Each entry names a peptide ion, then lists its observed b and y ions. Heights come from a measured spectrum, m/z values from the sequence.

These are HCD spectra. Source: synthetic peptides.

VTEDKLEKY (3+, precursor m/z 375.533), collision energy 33
924.467,124 (y7)
795.425,470 (y6)
680.398,187 (y5)
552.303,302 (y4)
513.261,208 (y8^2)
439.219,227 (y3)
398.216,123 (y6^2)
310.176,681 (y2)
201.123,247 (b2)
182.081,999 (y1)

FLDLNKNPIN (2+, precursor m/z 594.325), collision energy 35
1055.588,11 (b9)
1040.573,8 (y9)
942.504,22 (b8)
927.489,90 (y8)
845.452,999 (b7)
812.462,56 (y7)
731.409,229 (b6)
699.378,154 (y6)
603.314,112 (b5)
489.271,68 (b4)
471.756,19 (b8^2)
464.248,16 (y8^2)
457.241,156 (y4)
423.229,71 (b7^2)
376.187,633 (b3)
366.208,26 (b6^2)
350.193,7 (y6^2)
343.198,376 (y3)
261.160,560 (b2)
246.145,92 (y2)
133.061,395 (y1)

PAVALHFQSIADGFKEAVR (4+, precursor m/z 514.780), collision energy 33
1467.759,16 (y13)
1320.691,37 (y12)
1307.674,35 (b13)
1192.632,159 (y11)
1105.600,64 (y10)
1064.589,10 (b10)
992.516,398 (y9)
951.505,78 (b9)
921.479,296 (y8)
894.973,106 (y16^2)
864.473,43 (b8)
859.455,66 (y15^2)
806.452,354 (y7)
802.913,334 (y14^2)
749.430,101 (y6)
736.414,45 (b7)
734.383,390 (y13^2)
660.849,166 (y12^2)
653.686,353 (y18^3)
630.007,389 (y17^3)
625.830,65 (b12^2)
602.362,607 (y5)
596.985,275 (y16^3)
596.820,351 (y11^2)
589.346,161 (b6)
573.306,146 (y15^3)
568.317,82 (b11^2)
553.304,109 (y10^2)
535.611,538 (y14^3)
532.798,9 (b10^2)
496.762,240 (y9^2)
476.256,214 (b9^2)
474.267,999 (y4)
461.243,130 (y8^2)
452.287,198 (b5)
432.740,82 (b8^2)
403.730,795 (y7^2)
398.216,50 (y11^3)
375.219,107 (y6^2)
368.711,43 (b7^2)
345.224,381 (y3)
339.203,290 (b4)
301.685,255 (y5^2)
295.176,257 (b6^2)
274.187,64 (y2)
268.166,200 (b3)
175.119,329 (y1)
169.097,598 (b2)

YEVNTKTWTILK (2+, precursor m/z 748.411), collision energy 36
1236.626,15 (b10)
1203.710,85 (y10)
1123.542,44 (b9)
1104.641,155 (y9)
1022.494,17 (b8)
990.598,155 (y8)
889.551,150 (y7)
836.415,67 (b7)
761.456,282 (y6)
735.367,19 (b6)
666.880,21 (y11^2)
660.408,140 (y5)
607.272,36 (b5)
602.358,101 (y10^2)
552.824,68 (y9^2)
506.225,29 (b4)
495.803,29 (y8^2)
474.329,125 (y4)
392.182,92 (b3)
373.281,97 (y3)
293.113,999 (b2)
260.197,419 (y2)
147.113,408 (y1)

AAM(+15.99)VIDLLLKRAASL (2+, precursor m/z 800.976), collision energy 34
1458.871,6 (y13)
1311.836,220 (y12)
1212.767,547 (y11)
1099.683,780 (y10)
984.656,428 (y9)
956.549,8 (b9)
871.572,414 (y8)
843.464,33 (b8)
765.458,29 (y14^2)
758.488,426 (y7)
735.429,12 (b14^2)
730.380,74 (b7)
729.939,81 (y13^2)
691.913,18 (b13^2)
656.422,102 (y12^2)
645.404,324 (y6)
620.876,32 (b11^2)
617.296,113 (b6)
606.887,138 (y11^2)
550.345,71 (y10^2)
517.309,259 (y5)
502.269,83 (b5)
492.832,58 (y9^2)
436.290,18 (y8^2)
389.185,463 (b4)
379.748,6 (y7^2)
290.117,999 (b3)
219.134,26 (y2)
143.081,118 (b2)
132.102,12 (y1)